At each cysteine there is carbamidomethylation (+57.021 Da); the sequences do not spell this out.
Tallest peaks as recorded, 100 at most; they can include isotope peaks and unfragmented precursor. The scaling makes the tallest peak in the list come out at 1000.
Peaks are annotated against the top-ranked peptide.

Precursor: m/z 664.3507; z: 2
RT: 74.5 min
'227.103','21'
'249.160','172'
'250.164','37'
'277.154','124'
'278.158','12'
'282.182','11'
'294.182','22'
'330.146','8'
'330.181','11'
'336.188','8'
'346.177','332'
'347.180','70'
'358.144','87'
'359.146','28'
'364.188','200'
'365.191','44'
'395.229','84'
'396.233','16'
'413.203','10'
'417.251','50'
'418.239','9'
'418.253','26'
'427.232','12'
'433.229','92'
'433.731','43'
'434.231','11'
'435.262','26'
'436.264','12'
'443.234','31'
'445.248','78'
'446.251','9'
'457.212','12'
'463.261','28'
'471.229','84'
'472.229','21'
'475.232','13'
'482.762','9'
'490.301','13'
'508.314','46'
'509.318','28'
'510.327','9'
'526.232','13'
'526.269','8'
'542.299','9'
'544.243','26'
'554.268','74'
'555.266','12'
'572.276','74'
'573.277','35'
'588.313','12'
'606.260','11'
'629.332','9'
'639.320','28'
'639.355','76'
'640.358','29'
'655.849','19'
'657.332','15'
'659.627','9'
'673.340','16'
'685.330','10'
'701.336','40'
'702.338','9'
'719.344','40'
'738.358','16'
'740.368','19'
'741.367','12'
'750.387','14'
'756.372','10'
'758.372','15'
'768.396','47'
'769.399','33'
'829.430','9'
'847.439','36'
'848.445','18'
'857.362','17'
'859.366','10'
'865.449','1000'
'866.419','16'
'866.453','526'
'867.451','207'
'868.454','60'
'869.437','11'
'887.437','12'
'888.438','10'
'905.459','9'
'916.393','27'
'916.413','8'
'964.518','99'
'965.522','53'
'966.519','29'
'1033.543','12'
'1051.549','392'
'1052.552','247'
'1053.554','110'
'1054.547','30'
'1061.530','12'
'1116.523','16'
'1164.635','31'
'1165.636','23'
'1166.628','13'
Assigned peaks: 294.182 y2 +FK, 395.229 y3 +T, 508.314 y4 +I, 639.355 y5 +M, 768.396 y6 +E, 865.449 y7 +P, 433.229 y7(2+), 964.518 y8 +V, 482.762 y8(2+), 1051.549 y9 +S, 1164.635 y10 +L, 277.154 b2 +YL, 364.188 b3 +S, 463.261 b4 +V, 490.301 y4-H2O, 750.387 y6-H2O, 847.439 y7-H2O, 1033.543 y9-H2O, 346.177 b3-H2O, 445.248 b4-H2O, 542.299 b5-H2O, 249.160 a2, 336.188 a3, 435.262 a4, 227.103 int PE, 358.144 int PEM, 413.203 int SVPE, 457.212 int VPEM, 471.229 int PEMI, 572.276 int PEMIT, 719.344 int PEMITF, 250.164 a2+i, 278.158 b2+i, 347.180 b3-H2O+i, 359.146 int PEM+i, 365.191 b3+i, 396.233 y3+i, 433.731 y7(2+)+i, 434.231 y7(2+)+2i, 436.264 a4+i, 446.251 b4-H2O+i, 472.229 int PEMI+i, 509.318 y4+i, 573.277 int PEMIT+i, 640.358 y5+i, 769.399 y6+i, 848.445 y7-H2O+i, 866.453 y7+i, 867.451 y7+2i, 868.454 y7+3i, 965.522 y8+i, 966.519 y8+2i, 1052.552 y9+i, 1053.554 y9+2i, 1165.636 y10+i
Putative peptide: YLSVPEMITFK, probability 99%
Modified residues: none; Formula: C63H98N12O17S; Mass error: -1.9 ppm; Share of listed intensity explained: 87%; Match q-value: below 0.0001; Measured neutral mass: 1326.687 Da; Stretches of unproven order: F10-K11

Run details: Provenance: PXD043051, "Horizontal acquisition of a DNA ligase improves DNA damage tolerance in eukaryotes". Species sampled: Adineta vaga. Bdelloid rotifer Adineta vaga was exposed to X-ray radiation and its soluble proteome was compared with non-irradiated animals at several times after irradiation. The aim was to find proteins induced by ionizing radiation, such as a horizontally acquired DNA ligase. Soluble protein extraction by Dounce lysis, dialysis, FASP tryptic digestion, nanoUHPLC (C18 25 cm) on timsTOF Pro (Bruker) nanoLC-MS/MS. Recorded for this sample: material: whole animal soluble protein extract. Protein cleavage by trypsin. Spectra were acquired on timsTOF Pro.